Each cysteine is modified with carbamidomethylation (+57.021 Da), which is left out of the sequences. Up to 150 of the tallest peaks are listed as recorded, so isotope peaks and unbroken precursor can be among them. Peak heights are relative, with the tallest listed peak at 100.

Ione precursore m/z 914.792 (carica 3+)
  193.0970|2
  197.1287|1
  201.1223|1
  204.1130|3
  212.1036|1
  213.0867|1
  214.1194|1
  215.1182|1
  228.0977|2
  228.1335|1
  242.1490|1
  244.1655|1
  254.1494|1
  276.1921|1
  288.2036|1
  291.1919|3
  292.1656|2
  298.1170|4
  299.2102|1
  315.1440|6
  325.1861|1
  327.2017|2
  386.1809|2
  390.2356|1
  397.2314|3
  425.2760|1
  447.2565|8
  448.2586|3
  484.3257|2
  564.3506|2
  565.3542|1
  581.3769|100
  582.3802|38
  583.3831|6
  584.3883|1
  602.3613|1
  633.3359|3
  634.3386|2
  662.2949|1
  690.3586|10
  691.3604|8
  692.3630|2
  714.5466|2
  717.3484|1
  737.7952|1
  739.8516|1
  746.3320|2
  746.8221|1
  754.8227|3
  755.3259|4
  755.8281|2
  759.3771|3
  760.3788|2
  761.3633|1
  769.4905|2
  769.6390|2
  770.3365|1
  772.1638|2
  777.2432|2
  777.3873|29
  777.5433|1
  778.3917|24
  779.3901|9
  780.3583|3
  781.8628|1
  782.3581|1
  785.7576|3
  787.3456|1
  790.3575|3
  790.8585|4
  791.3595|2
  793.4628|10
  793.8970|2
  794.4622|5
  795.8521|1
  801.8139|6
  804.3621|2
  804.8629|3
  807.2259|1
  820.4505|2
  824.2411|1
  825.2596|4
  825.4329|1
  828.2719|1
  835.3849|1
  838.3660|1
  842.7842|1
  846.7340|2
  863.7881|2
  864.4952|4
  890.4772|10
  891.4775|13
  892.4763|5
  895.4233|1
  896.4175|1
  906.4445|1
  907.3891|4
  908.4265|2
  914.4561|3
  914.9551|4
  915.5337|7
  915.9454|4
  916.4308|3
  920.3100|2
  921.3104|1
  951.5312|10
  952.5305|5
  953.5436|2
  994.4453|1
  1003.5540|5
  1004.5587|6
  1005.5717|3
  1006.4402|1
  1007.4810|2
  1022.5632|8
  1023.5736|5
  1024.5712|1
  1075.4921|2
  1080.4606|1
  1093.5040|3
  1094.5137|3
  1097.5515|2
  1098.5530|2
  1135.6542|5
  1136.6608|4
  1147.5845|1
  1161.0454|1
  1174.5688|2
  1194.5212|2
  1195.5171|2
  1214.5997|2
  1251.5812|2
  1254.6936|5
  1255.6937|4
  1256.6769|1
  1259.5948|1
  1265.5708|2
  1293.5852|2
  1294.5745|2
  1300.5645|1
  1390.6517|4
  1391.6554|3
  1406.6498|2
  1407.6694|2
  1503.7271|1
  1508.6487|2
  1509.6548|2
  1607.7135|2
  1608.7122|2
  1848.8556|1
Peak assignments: internal PV at 197.13, internal PD at 213.09, internal GGV at 214.12, y2 at 288.20, y5++ at 291.19, b2-NH3 at 298.12, b2 at 315.14, internal GGVL at 327.20, b3 at 386.18, y7++ at 397.23, y4 at 484.33, y5-NH3 at 564.35, y5-NH3 isotope at 565.35, y5 at 581.38, y5 isotope at 582.38, y5 2nd isotope at 583.38, y5 3rd isotope at 584.39, b15++ at 754.82, b15++ isotope at 755.33, b15++ 2nd isotope at 755.83, b7 at 770.34, y7 at 793.46, y7 isotope at 794.46, b16-NH3++ at 795.85, b16++ at 804.36, b16++ isotope at 804.86, y17++ at 825.43, y8 at 864.50, b18++ at 896.42, b8 at 907.39, y9 at 951.53, y9 isotope at 952.53, b9 at 994.45, y10-H2O at 1004.56, y10 at 1022.56, y10 isotope at 1023.57, y10 2nd isotope at 1024.57, b10-H2O at 1075.49, b10 at 1093.50, b10 isotope at 1094.51, y11 at 1135.65, y11 isotope at 1136.66, y25++ at 1214.60, b12 at 1265.57, b15 at 1508.65, b15 isotope at 1509.65, b16 at 1607.71, b16 isotope at 1608.71
Putative peptide: WQASEPAHSVN[Deamidated]GEGGVLASAPDPPVLR (fairly high, 95%)
PTMs: deamidation on N11
Elemental formula: C120H184N34O40
Cleavages seen: 16 of 26
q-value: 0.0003
Measured neutral mass: 2741.354 Da
Order not fixed by the main ion series: W1-Q2, S4-A7, N11-G12, E13-G15, P21-D22, P24-V25, L26-R27

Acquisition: Sampled organism(s): Homo sapiens. Paclitaxel-arrested 293T cells lysed, anti-FLAG immunoprecipitation, SDS-PAGE, in-gel tryptic digestion; nano-LC C18 120 min gradient, Q Exactive HF-X DDA, ion trap CID MS/MS; Sequest HT/Proteome Discoverer and SAINT scoring. Sample conditions: strain: HEK293T; material: cells; treatment: paclitaxel (mitotic arrest); time: mitosis; medium: DMEM with 10% fetal bovine serum; extract: anti-FLAG immunoprecipitation, in-gel digest. The protein sample was treated with trypsin for digestion. Fragmentation technique: HCD.